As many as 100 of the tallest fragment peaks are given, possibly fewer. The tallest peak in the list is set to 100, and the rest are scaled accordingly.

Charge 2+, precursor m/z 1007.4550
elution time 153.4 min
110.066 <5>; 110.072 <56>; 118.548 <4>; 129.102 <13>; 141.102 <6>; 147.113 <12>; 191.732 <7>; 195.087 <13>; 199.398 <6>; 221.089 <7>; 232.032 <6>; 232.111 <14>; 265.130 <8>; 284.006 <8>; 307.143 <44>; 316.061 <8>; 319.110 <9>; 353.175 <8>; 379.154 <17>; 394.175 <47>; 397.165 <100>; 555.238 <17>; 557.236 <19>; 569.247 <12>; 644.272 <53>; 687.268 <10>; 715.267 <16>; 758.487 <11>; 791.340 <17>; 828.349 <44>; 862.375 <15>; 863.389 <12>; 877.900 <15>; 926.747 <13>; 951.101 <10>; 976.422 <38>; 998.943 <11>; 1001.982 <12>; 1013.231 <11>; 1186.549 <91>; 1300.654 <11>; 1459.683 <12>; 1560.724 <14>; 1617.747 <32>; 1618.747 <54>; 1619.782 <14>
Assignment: C[Carbamidomethyl]VHGTC[Carbamidomethyl]LPINAFSYSC[Carbamidomethyl]K
Confidence: 99%
Mods: carbamidomethylation on C1, carbamidomethylation on C6 and carbamidomethylation on C16; Intensity explained: 80%; Source protein: Slit homolog 2 protein (SLIT2, O94813); Location: 1380-1396; Neutral mass: 2012.895 Da
Peaks accounted for:
147.11 → y1 +K
307.14 → y2 +C[Carbamidomethyl]
394.18 → y3 +S
557.24 → y4 +Y
644.27 → y5 +S
791.34 → y6 +F
862.38 → y7 +A
976.42 → y8 +N
1186.55 → y10 +PI
1459.68 → y12 +C[Carbamidomethyl]L
1560.72 → y13 +T
1617.75 → y14 +G
877.90 → y15(2+) +H
397.17 → b3 +C[Carbamidomethyl]VH
555.24 → b5 +GT
715.27 → b6 +C[Carbamidomethyl]
828.35 → b7 +L
129.10 → y1-H2O
379.15 → b3-H2O
232.11 → a2
687.27 → a6
998.94 → precursor-NH3(2+)
195.09 → internal HG
110.07 → immonium H
1618.75 → y14 M+1

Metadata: Sample species: Homo sapiens. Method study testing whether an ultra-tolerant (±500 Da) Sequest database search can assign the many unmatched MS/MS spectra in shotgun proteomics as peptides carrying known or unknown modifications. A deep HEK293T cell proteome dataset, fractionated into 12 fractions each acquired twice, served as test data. Enzyme used for proteolysis: trypsin. Frag. method: HCD.